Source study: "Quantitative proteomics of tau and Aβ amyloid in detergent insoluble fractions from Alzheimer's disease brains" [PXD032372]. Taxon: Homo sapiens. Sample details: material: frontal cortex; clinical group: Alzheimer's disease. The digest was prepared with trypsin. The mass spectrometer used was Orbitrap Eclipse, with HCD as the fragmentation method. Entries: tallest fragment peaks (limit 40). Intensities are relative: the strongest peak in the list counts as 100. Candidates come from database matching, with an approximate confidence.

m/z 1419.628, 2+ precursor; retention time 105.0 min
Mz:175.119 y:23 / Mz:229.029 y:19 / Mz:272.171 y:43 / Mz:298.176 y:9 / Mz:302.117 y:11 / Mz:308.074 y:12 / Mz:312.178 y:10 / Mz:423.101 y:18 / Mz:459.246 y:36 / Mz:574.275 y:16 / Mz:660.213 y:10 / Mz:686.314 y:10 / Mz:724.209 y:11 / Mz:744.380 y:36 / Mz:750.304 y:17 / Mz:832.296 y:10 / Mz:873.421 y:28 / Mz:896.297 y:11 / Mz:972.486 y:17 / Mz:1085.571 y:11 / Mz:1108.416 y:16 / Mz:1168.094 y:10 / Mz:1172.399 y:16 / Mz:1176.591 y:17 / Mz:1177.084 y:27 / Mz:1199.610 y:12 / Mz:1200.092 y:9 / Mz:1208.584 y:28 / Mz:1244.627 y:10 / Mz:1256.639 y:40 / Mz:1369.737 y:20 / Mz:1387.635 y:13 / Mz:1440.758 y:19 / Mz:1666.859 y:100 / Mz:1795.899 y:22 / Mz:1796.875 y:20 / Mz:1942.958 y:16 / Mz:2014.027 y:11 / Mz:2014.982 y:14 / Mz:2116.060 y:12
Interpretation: M(ox)C(cam)DPGM(ox)TAFEPEALGNLVEGLDFHR
How sure: 0.98
Runners-up: nothing close
Chemical formula: C121H184N32O41S3
Bonds covered: 19 of 24
Precursor neutral mass: 2837.241 Da
Order not fixed by the main ion series: M1-C2, P4-M6, P11-E12, G20-L21
Peak labels:
1666.859	y15
1256.639	y11
459.246	y3
744.380	y6
1208.584	y22^2+
873.421	y7
1177.084	y22-CH4SO^2+ isotope
175.119	y1
1795.899	y16
1369.737	y12
1440.758	y13
423.101	b3
972.486	y8
1176.591	y22-CH4SO^2+
574.275	y4
1942.958	y17
1172.399	b10
1387.635	precursor-CH4SO^2+
1199.610	y10
308.074	b2
302.117	int. PGM(ox)
2014.027	y18
1085.571	y9
896.297	b8
724.209	b6
312.178	y2
832.296	b8-CH4SO
660.213	b6-CH4SO